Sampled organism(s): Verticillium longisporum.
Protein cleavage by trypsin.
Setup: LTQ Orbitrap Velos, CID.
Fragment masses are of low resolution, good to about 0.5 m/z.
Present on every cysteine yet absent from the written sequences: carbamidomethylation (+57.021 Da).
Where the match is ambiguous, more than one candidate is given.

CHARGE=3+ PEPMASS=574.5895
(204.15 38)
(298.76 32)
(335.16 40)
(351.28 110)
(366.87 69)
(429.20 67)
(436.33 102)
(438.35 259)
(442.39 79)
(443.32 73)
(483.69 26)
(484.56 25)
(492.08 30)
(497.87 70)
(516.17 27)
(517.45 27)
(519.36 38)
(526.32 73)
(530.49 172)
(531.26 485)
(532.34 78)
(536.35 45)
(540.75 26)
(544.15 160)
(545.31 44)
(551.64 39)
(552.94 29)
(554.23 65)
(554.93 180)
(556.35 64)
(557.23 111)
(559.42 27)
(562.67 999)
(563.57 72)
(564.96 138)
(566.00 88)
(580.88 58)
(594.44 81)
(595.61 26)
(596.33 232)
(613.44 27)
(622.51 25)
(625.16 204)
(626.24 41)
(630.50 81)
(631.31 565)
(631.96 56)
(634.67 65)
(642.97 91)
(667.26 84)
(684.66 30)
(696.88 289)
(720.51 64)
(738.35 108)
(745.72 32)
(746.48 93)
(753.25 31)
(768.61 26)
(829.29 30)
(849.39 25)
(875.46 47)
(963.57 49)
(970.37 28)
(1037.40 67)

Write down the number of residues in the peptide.
The peptide has 14 residues.

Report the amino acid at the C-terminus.
R, arginine.

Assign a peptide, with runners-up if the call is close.
#1 ETVMTVWHAACTCR (prob. 99%)

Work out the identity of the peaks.
335.16 (y2), 436.33 (y3), 596.33 (y4), 667.26 (y5), 738.35 (y6), 875.46 (y7), 438.35 (y7++), 531.26 (y8++), 580.88 (y9++), 631.31 (y10++), 696.88 (y11++), 746.48 (y12++), 554.93 (b10-H2O++)